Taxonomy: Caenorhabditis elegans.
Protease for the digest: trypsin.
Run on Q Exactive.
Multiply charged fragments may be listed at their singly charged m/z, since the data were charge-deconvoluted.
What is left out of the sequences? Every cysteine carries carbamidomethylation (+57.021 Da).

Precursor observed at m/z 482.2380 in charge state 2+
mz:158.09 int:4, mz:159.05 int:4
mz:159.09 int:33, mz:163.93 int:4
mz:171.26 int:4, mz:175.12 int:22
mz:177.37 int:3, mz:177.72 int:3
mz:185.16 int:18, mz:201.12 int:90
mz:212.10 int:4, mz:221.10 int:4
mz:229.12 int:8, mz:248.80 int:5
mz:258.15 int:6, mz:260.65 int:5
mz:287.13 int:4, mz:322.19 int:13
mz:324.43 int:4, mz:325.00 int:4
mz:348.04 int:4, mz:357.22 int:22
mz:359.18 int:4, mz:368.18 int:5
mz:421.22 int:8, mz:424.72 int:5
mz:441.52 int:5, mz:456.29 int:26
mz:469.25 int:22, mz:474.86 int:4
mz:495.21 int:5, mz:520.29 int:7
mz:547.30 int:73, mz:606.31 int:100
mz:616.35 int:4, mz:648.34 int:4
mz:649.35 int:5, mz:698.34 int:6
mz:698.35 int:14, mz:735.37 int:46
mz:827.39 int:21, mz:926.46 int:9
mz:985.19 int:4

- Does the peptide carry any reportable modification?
  Negative.

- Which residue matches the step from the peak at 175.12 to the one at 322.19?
  gap=147.07; residue=phenylalanine (F); residue mass=147.07

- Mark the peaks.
  175.12 (y1) | 322.19 (y2) | 469.25 (y3) | 606.31 (y4) | 368.18 (y5^2+) | 229.12 (b2) | 158.09 (y1-NH3) | 359.18 (y5-H2O^2+) | 201.12 (a2)

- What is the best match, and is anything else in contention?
  DIEHFFR (prob. 99%)

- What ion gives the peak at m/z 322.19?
  The ion y2 gives the peak at m/z 322.19; it corresponds to the last 2 residues (FR), charge 1+.

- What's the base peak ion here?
  That peak, m/z 606.31, is y4: the last 4 residues (HFFR), charge 1+.

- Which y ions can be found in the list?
  y1, y2, y3, y4 and y5.

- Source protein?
  Probable splicing factor, arginine/serine-rich 1 (rsp-1, Q23121), residues 18 to 24.